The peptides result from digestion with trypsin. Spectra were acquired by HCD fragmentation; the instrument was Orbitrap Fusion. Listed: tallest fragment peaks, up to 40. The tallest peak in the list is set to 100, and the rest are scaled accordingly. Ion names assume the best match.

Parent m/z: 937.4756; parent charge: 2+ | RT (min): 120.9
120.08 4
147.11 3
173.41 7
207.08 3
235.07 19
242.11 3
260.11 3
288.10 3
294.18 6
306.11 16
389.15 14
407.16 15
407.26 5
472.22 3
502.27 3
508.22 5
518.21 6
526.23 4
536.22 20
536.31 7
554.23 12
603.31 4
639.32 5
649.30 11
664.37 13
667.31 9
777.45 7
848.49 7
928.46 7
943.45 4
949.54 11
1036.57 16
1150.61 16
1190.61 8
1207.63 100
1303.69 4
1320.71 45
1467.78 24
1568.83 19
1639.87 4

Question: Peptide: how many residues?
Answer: Its length is 17 residues.

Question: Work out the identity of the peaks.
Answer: 147.11 = y(1), 294.18 = y(2), 407.26 = y(3), 536.31 = y(4), 664.37 = y(5), 777.45 = y(6), 848.49 = y(7), 949.54 = y(8), 1036.57 = y(9), 1150.61 = y(10), 1207.63 = y(11), 1320.71 = y(12), 1467.78 = y(13), 1568.83 = y(14), 1639.87 = y(15), 235.07 = b(2), 306.11 = b(3), 407.16 = b(4), 554.23 = b(5), 667.31 = b(6), 1190.61 = y(11)-NH3, 1303.69 = y(12)-NH3, 242.11 = b(3)-CH4SO, 288.10 = b(3)-H2O, 389.15 = b(4)-H2O, 536.22 = b(5)-H2O, 603.31 = b(6)-CH4SO, 649.30 = b(6)-H2O, 207.08 = a(2), 526.23 = a(5), 639.32 = a(6), 928.46 = precursor-H2O^2+, 120.08 = imm F

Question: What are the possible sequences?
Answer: M(ox)SATFIGNSTAIQELFK [secure]

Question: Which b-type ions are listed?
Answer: b2, b3, b4, b5 and b6.

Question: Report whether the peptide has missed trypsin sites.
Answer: No missed cleavages.